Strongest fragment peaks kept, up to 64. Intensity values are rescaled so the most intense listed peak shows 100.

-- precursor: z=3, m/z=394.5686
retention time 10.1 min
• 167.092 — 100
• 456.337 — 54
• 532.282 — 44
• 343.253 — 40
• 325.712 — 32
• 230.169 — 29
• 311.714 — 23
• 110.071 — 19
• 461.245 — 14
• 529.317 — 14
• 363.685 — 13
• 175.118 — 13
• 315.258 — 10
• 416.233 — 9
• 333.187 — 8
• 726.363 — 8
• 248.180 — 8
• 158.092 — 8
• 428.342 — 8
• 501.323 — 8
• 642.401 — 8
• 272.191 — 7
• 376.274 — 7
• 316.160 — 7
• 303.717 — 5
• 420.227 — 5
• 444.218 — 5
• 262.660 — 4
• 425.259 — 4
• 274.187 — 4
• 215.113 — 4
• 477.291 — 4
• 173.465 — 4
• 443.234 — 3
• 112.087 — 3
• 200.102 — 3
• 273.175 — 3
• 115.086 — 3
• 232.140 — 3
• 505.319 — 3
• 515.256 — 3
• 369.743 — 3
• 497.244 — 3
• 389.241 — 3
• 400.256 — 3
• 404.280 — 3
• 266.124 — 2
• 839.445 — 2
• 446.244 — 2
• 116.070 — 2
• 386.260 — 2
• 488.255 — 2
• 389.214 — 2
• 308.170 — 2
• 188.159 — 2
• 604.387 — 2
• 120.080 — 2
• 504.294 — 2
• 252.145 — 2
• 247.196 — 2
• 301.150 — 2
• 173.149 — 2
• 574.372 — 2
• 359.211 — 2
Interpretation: (tmt)-LLH(cam)AQTGR (prob. 90%)
PTMs: a TMT 6/10/11-plex tag on the N-terminus and carbamidomethylation on H3 | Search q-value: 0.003 | Residues whose order the peaks leave open: none
Peaks accounted for:
• 167.092 — 100 (?)
• 456.337 — 54 (b2)
• 532.282 — 44 (y5)
• 343.253 — 40 (b1)
• 325.712 — 32 (b3²⁺)
• 230.169 — 29 (tag ion)
• 311.714 — 23 (?)
• 110.071 — 19 (imm. H)
• 461.245 — 14 (y4)
• 529.317 — 14 (?)
• 363.685 — 13 (y6²⁺)
• 175.118 — 13 (y1)
• 315.258 — 10 (a1)
• 416.233 — 9 (?)
• 333.187 — 8 (y3)
• 726.363 — 8 (y6)
• 248.180 — 8 (?)
• 158.092 — 8 (y1-NH3)
• 428.342 — 8 (a2)
• 501.323 — 8 (?)
• 642.401 — 8 (?)
• 272.191 — 7 (?)
• 376.274 — 7 (?)
• 316.160 — 7 (y3-NH3)
• 303.717 — 5 (?)
• 420.227 — 5 (y7²⁺)
• 444.218 — 5 (y4-NH3)
• 262.660 — 4 (?)
• 425.259 — 4 (b5²⁺)
• 274.187 — 4 (?)
• 215.113 — 4 (y2-NH3)
• 477.291 — 4 (?)
• 173.465 — 4 (?)
• 443.234 — 3 (y4-H2O)
• 112.087 — 3 (imm. R-NH3)
• 200.102 — 3 (int(AQ))
• 273.175 — 3 (?)
• 115.086 — 3 (?)
• 232.140 — 3 (y2)
• 505.319 — 3 (?)
• 515.256 — 3 (y5-NH3)
• 369.743 — 3 (?)
• 497.244 — 3 (?)
• 389.241 — 3 (?)
• 400.256 — 3 (?)
• 404.280 — 3 (?)
• 266.124 — 2 (int(H(cam)A))
• 839.445 — 2 (y7)
• 446.244 — 2 (?)
• 116.070 — 2 (?)
• 386.260 — 2 (?)
• 488.255 — 2 (?)
• 389.214 — 2 (?)
• 308.170 — 2 (int(LH(cam)))
• 188.159 — 2 (?)
• 604.387 — 2 (?)
• 120.080 — 2 (?)
• 504.294 — 2 (b7²⁺)
• 252.145 — 2 (?)
• 247.196 — 2 (?)
• 301.150 — 2 (int(AQT))
• 173.149 — 2 (?)
• 574.372 — 2 (?)
• 359.211 — 2 (?)

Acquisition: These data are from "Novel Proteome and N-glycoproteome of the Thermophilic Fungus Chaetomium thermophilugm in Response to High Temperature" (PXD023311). Source organism: Thermochaetoides thermophila. Sample details: strain: CGMCC 3.17990; material: mycelium; medium: CCM medium; time: 3 days growth; temperature: 30, 50 and 55 °C mixed in one TMT set; fraction: 8. Cleavage enzyme: trypsin. Mass spectrometer: Q Exactive Plus. Fragmentation method: HCD.